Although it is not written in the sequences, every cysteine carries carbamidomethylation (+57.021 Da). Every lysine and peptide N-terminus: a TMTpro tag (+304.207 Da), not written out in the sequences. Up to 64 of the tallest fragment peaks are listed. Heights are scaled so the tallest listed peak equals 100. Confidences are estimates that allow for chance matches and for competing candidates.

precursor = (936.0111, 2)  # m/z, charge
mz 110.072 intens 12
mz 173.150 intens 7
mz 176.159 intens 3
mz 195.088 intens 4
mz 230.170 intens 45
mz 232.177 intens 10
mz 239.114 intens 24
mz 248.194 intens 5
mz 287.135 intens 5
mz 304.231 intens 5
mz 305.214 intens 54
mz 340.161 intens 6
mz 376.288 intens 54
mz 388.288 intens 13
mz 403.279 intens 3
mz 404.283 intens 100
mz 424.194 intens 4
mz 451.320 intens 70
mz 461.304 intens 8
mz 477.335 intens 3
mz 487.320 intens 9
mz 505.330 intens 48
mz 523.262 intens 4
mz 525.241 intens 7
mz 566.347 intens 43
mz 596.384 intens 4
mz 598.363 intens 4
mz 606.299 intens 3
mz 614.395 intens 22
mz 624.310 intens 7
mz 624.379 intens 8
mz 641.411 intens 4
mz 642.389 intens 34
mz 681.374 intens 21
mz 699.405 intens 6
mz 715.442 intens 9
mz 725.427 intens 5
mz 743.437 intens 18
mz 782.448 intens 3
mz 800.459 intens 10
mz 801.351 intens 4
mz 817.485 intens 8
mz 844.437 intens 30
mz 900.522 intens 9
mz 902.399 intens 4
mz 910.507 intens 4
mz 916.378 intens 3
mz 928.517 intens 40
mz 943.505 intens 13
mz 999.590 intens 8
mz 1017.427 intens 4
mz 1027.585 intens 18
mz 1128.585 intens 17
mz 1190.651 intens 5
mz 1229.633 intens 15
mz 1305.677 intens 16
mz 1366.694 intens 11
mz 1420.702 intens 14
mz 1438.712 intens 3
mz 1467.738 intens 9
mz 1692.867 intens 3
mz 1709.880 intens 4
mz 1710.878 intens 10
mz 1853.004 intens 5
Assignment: VTHTGQVYDDK
Reliability: 99%
Modifications: only the fixed ones
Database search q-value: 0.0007
Protein: NADH dehydrogenase [ubiquinone] iron-sulfur protein 6, mitochondrial (NDUFS6, O75380)
Organism: Homo sapiens
Observed mass: 1870.008 Da
Peak labels:
mz 110.072 intens 12 = immonium H
mz 173.150 intens 7 = n/a
mz 176.159 intens 3 = n/a
mz 195.088 intens 4 = n/a
mz 230.170 intens 45 = n/a
mz 232.177 intens 10 = n/a
mz 239.114 intens 24 = TH internal
mz 248.194 intens 5 = n/a
mz 287.135 intens 5 = TGQ internal
mz 304.231 intens 5 = n/a
mz 305.214 intens 54 = whole tag
mz 340.161 intens 6 = THT internal
mz 376.288 intens 54 = a1
mz 388.288 intens 13 = n/a
mz 403.279 intens 3 = n/a
mz 404.283 intens 100 = b1
mz 424.194 intens 4 = HTGQ internal
mz 451.320 intens 70 = y1
mz 461.304 intens 8 = n/a
mz 477.335 intens 3 = a2
mz 487.320 intens 9 = b2-H2O
mz 505.330 intens 48 = b2
mz 523.262 intens 4 = n/a
mz 525.241 intens 7 = n/a
mz 566.347 intens 43 = y2
mz 596.384 intens 4 = n/a
mz 598.363 intens 4 = n/a
mz 606.299 intens 3 = n/a
mz 614.395 intens 22 = a3
mz 624.310 intens 7 = n/a
mz 624.379 intens 8 = b3-H2O
mz 641.411 intens 4 = n/a
mz 642.389 intens 34 = b3
mz 681.374 intens 21 = y3
mz 699.405 intens 6 = n/a
mz 715.442 intens 9 = a4
mz 725.427 intens 5 = b4-H2O
mz 743.437 intens 18 = b4
mz 782.448 intens 3 = b5-H2O
mz 800.459 intens 10 = b5
mz 801.351 intens 4 = n/a
mz 817.485 intens 8 = n/a
mz 844.437 intens 30 = y4
mz 900.522 intens 9 = a6
mz 902.399 intens 4 = n/a
mz 910.507 intens 4 = b6-H2O
mz 916.378 intens 3 = n/a
mz 928.517 intens 40 = b6
mz 943.505 intens 13 = y5
mz 999.590 intens 8 = a7
mz 1017.427 intens 4 = n/a
mz 1027.585 intens 18 = b7
mz 1128.585 intens 17 = y7
mz 1190.651 intens 5 = b8
mz 1229.633 intens 15 = y8
mz 1305.677 intens 16 = b9
mz 1366.694 intens 11 = y9
mz 1420.702 intens 14 = b10
mz 1438.712 intens 3 = n/a
mz 1467.738 intens 9 = y10
mz 1692.867 intens 3 = n/a
mz 1709.880 intens 4 = n/a
mz 1710.878 intens 10 = n/a
mz 1853.004 intens 5 = n/a

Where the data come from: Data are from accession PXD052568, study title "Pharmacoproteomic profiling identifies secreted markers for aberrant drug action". Taxonomy: Homo sapiens. Recorded for this sample: strain: HepaRG. The digesting enzyme was trypsin.